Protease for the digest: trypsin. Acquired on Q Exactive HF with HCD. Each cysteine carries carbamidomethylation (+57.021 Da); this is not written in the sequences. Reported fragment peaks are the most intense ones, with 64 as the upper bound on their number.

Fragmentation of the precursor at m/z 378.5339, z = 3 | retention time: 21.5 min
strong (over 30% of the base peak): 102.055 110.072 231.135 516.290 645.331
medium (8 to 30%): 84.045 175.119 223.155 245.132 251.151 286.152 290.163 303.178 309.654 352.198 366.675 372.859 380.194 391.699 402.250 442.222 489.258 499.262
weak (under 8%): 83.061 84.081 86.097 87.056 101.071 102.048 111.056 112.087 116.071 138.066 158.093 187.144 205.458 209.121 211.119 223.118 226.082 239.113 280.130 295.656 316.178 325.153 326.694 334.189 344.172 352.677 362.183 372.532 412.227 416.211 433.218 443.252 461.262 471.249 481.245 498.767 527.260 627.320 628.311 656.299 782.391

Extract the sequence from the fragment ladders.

The precursor sits at m/z 378.5339 with charge 3+, so the neutral mass is 1132.580 Da.

We read the y series from the C-terminus, starting from water plus a proton (19.018):
y1 175.119: +156.101 = R
y2 303.178: +128.059 = Q
y3 402.250: +99.072 = V
y4 516.290: +114.040 = N
y5 645.331: +129.041 = E
y6 782.391: +137.060 = H
Remaining mass between the last y ion and MH+: 351.20 = a stretch that the mass alone does not identify

b ions, from the N-terminus, starting at a proton (1.007):
b2 251.151: +250.144 = maybe H + L/I; order not shown
b3 352.198: +101.047 = T
b4 489.258: +137.060 = H

From these steps alone: <gap 250.144>THENVQR.

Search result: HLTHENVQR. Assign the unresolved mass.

250.144 = HL (calculated 250.143)
The peptide's calculated mass is 1132.574 Da.

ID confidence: 99%
Fragment annotation:
mz,ion
84.045,imm(E-H2O)
86.097,imm(L/I)
87.056,imm(N)
101.071,imm(Q)
102.055,imm(E)
110.072,imm(H)
112.087,imm(R-NH3)
158.093,y_1-NH3
175.119,y_1
211.119,int(TH-CO)
223.155,a_2
239.113,int(TH)
245.132,b_4++
251.151,b_2
286.152,y_2-NH3
303.178,y_2
309.654,b_5++
334.189,b_3-H2O
352.198,b_3
366.675,b_6++
372.532,prec-H2O+++
372.859,prec-NH3+++
391.699,y_6++
402.250,y_3
416.211,b_7++
433.218,y_7-H2O++
442.222,y_7++
461.262,a_4
471.249,b_4-H2O
481.245,int(LTHE)
489.258,b_4
498.767,y_8++
499.262,y_4-NH3
516.290,y_4
627.320,y_5-H2O
628.311,y_5-NH3
645.331,y_5
782.391,y_6